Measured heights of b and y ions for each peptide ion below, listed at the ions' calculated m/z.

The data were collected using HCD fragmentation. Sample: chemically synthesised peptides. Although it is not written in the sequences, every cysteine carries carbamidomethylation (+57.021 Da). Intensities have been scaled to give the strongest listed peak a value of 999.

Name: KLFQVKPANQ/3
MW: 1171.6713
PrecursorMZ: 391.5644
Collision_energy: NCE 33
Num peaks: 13
147.076 999 y1
242.186 500 b2
259.160 33 b4^2
261.119 67 y2
389.255 300 b3
421.268 100 b7^2
429.209 67 y4
456.787 333 b8^2
513.808 133 b9^2
517.313 133 b4
557.304 67 y5
616.382 300 b5
744.477 100 b6

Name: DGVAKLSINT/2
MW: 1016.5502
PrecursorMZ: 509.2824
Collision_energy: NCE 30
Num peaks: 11
120.066 559 y1
173.056 240 b2
234.108 529 y2
272.124 749 b3
343.161 180 b4
584.340 330 b6
671.372 509 b7
675.404 250 y6
746.441 999 y7
784.456 460 b8
898.499 130 b9

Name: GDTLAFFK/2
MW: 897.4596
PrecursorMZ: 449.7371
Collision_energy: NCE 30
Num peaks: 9
147.113 240 y1
173.056 160 b2
274.103 190 b3
294.181 480 y2
313.189 30 y5^2
441.250 330 y3
512.287 999 y4
625.371 440 y5
726.419 330 y6

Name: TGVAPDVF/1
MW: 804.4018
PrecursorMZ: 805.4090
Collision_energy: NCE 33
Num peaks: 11
159.076 70 b2
166.086 70 y1
258.145 599 b3
265.155 230 y2
329.182 200 b4
380.182 40 y3
426.235 20 b5
477.234 999 y4
541.262 80 b6
548.271 160 y5
640.330 90 b7

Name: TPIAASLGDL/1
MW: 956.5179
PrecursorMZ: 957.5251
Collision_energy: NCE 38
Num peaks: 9
132.102 60 y1
199.108 539 b2
247.129 70 y2
304.150 70 y3
312.192 859 b3
383.229 999 b4
417.234 30 y4
454.266 290 b5
541.298 110 b6

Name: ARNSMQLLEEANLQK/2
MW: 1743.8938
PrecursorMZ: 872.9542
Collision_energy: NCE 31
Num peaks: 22
147.113 500 y1
275.171 500 y2
388.255 500 y3
502.298 100 y4
522.269 400 b9^2
560.261 200 b5
573.336 200 y5
586.790 400 b10^2
679.330 200 b12^2
688.320 200 b6
702.378 200 y6
735.872 200 b13^2
801.404 500 b7
831.421 200 y7
914.488 999 b8
944.505 100 y8
1043.530 799 b9
1172.573 500 b10
1243.610 599 b11
1357.653 500 b12
1470.737 599 b13
1598.796 200 b14

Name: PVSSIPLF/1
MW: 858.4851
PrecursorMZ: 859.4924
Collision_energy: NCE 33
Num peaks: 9
197.128 500 b2
279.170 121 y2
284.160 590 b3
371.193 999 b4
376.223 772 y3
484.277 182 b5
489.307 61 y4
576.339 76 y5
581.329 61 b6

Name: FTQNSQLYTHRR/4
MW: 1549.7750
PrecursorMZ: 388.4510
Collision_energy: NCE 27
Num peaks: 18
175.119 130 y1
234.643 20 y3^2
249.123 50 b2
285.167 120 y4^2
331.220 10 y2
354.193 20 y8^3
366.699 659 y5^2
377.182 40 b3
423.241 999 y6^2
468.279 20 y3
487.270 270 y7^2
491.225 80 b4
530.786 90 y8^2
569.327 10 y4
578.257 70 b5
587.807 80 y9^2
651.837 20 y10^2
706.315 10 b6

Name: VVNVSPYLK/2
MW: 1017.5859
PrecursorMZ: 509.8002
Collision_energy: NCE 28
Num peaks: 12
147.113 20 y1
199.144 300 b2
260.197 30 y2
313.187 150 b3
412.255 20 b4
423.260 10 y3
460.266 20 y8^2
520.313 210 y4
607.345 310 y5
706.413 170 y6
820.456 999 y7
919.525 100 y8

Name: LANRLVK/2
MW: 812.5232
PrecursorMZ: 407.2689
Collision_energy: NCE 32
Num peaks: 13
147.113 989 y1
185.128 190 b2
228.140 70 b4^2
246.181 90 y2
284.682 50 b5^2
315.208 50 y5^2
350.727 170 y6^2
455.272 370 b4
515.366 60 y4
568.357 410 b5
629.409 619 y5
667.425 480 b6
700.446 999 y6

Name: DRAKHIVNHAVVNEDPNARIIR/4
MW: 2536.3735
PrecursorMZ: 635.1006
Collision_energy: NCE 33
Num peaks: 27
175.119 110 y1
361.209 30 b6^2
410.743 30 b7^2
420.264 999 y7^2
467.764 10 b8^2
471.267 20 b4
477.778 30 y8^2
535.294 50 y14^3
536.294 110 b9^2
571.812 160 b10^2
573.308 30 y15^3
599.320 70 y10^2
608.326 40 b5
621.347 90 b11^2
648.855 120 y11^2
670.881 30 b12^2
698.389 180 y12^2
721.410 30 b6
733.907 180 y13^2
792.424 40 b14^2
802.437 50 y14^2
820.479 40 b7
839.521 30 y7
849.937 110 b15^2
859.458 70 y15^2
908.992 20 y16^2
934.522 30 b8

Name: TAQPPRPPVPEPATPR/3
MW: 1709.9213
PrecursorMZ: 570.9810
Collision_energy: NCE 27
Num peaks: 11
173.092 70 b2
271.158 30 y5^2
301.151 40 b3
384.206 80 y7^2
541.309 110 y5
608.844 20 y11^2
657.370 80 y12^2
705.896 999 y13^2
767.405 70 y7
769.926 90 y14^2
944.531 40 b9

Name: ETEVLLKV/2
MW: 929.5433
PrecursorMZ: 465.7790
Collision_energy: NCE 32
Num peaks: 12
118.086 130 y1
231.098 130 b2
236.678 40 y4^2
246.181 999 y2
359.265 380 y3
360.140 90 b3
459.209 40 b4
472.349 480 y4
571.418 260 y5
572.293 10 b5
700.460 170 y6
801.508 40 y7

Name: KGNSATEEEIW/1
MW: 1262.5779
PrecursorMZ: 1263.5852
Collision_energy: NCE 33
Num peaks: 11
186.124 30 b2
205.097 40 y1
300.167 120 b3
318.181 50 y2
387.199 120 b4
458.236 360 b5
559.283 270 b6
688.326 420 b7
817.369 490 b8
946.411 999 b9
1059.495 649 b10